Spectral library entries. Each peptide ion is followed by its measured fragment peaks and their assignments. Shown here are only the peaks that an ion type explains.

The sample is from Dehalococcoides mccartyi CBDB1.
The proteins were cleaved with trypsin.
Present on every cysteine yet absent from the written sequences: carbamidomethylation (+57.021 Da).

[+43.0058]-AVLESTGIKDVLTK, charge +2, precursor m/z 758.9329
214.1184;74% b2
248.1605;42% y2
327.2024;55% b3
456.2451;23% b4
460.3123;25% y4
531.3142;37% y10++
595.8346;19% y11++
652.3785;54% y12++
701.9113;23% y13++
703.4377;30% y6
749.9314;21% p-H2O++
750.4259;100% p-NH3++
814.4317;19% b8
873.5386;36% y8
974.5924;39% y9
1057.5515;18% b10
1061.6243;79% y10
1190.6647;82% y11
1269.6937;23% b12
1303.7418;39% y12
Est. probability: 85%

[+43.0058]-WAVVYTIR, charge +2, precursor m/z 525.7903
136.0756;3% Y immonium
159.0917;23% W immonium
175.1188;8% y1
202.0975;9% a1
230.0923;24% b1
283.1163;4% b2-H2O
301.1292;67% b2
372.2030;3% a3
389.2516;9% y3
400.1974;21% b3
535.2845;3% y4-NH3
552.3145;64% y4
651.3829;100% y5
750.4512;89% y6
821.4882;87% y7
Est. probability: 90%

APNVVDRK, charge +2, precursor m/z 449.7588
129.1020;3% y1-H2O
141.1025;15% a2
147.1125;2% y1
169.0973;9% b2
186.1241;6% int NV-CO
212.1031;15% int PN
214.1185;2% int NV
266.1129;2% b3-NH3
283.1407;7% b3
303.2142;12% y2
311.1715;7% int PNV
354.2135;10% a4
357.2006;2% y6-NH3++
365.1819;2% b4-NH3
365.7140;8% y6++
371.2010;1% int VDR
376.7059;2% b7++
382.2089;8% b4
400.2305;1% y3-H2O
405.2354;5% y7-H2O++
405.7276;11% y7-NH3++
410.2411;1% int PNVV
414.2407;100% y7++
418.2414;11% y3
440.7556;5% p-H2O++
441.2471;9% p-NH3++
499.3003;1% y4-H2O
517.3100;48% y4
525.2660;2% int PNVVD
596.3041;2% b6
616.3786;31% y5
712.4092;1% y6-H2O
713.3948;7% y6-NH3
730.4220;61% y6
827.4741;5% y7
Est. probability: 99%